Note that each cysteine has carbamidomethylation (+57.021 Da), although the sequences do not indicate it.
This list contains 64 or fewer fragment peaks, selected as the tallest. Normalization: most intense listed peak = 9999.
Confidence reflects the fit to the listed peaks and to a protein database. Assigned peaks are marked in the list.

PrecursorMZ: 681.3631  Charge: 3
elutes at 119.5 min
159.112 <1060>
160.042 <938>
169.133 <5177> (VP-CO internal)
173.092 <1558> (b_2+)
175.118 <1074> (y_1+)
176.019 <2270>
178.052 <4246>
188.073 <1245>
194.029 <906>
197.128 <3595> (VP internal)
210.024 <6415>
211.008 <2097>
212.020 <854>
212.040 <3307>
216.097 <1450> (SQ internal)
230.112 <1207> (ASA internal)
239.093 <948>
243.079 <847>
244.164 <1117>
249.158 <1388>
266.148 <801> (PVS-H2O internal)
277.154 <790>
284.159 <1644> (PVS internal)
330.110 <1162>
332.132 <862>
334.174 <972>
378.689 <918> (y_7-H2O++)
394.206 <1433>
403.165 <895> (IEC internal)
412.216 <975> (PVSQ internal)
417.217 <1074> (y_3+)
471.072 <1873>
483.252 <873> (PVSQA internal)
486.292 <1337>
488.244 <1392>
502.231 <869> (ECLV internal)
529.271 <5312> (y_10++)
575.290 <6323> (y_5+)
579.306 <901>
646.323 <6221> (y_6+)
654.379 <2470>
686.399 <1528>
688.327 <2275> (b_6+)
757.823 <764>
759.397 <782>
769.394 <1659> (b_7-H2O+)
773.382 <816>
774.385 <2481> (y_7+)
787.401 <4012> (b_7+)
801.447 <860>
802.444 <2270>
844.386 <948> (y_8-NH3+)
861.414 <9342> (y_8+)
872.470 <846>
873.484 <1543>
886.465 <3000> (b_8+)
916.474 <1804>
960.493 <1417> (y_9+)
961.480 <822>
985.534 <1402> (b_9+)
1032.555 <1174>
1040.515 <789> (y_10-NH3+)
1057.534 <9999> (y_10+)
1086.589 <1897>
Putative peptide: TAIECLVVVPVSQASANQR
ID confidence: firm
Theoretical neutral mass: 2041.0626 Da
Mass error: +2.4 ppm
Explained intensity: 58%
Bond coverage: 12 of 18
Order taken from the database: T1-A2, I3-L6, S15-A16, N17-Q18

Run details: The study's record names Homo sapiens and Mus musculus. The digesting enzyme was trypsin. MS used: Q Exactive.